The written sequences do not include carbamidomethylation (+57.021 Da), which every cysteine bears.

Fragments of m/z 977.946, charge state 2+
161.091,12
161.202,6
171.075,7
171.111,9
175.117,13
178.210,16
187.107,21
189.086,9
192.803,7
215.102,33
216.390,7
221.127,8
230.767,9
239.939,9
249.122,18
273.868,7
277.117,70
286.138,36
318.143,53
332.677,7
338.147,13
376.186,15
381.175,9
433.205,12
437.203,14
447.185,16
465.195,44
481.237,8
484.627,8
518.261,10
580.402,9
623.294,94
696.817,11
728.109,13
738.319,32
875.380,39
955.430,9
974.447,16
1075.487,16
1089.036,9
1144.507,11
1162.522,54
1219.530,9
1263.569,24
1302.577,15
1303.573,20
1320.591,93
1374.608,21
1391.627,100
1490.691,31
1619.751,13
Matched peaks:
175.117	y1
338.147	y2
623.294	y4
738.319	y5
875.380	y6
974.447	y7
1075.487	y8
1162.522	y9
1263.569	y10
1320.591	y11
1391.627	y12
1490.691	y13
1619.751	y14
189.086	b2
465.195	b4
1144.507	y9-H2O
1302.577	y11-H2O
1303.573	y11-NH3
1374.608	y12-NH3
171.075	b2-H2O
318.143	b3-H2O
447.185	b4-H2O
161.091	a2
437.203	a4
171.111	int. VA
221.127	int. TF-CO
249.122	int. TF
277.117	int. FE
376.186	int. FEV
Best match: STFEVAGTSTVHDWVM[Dioxidation]R
Posterior probability: 85%
Modified residues: dioxidation on M16 | Monoisotopic mass: 1953.8891 Da | Matched intensity: 77% | Bond coverage: 14 of 16 | Protein match: Lipid/polyisoprenoid-binding YceI-like domain-containing protein (Fjoh_1781, A5FJ05) | Species: Flavobacterium johnsoniae | Stretches of unproven order: S1-T2, W14-V15

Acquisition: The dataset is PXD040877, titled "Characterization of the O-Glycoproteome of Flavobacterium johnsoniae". Sample from Flavobacterium johnsoniae UW101. The sample: strain: UW101; material: soluble fraction; extract: SDS-PAGE gel bands, trypsin digest. The proteins underwent trypsin digestion. The measurements were made on Orbitrap Fusion Lumos.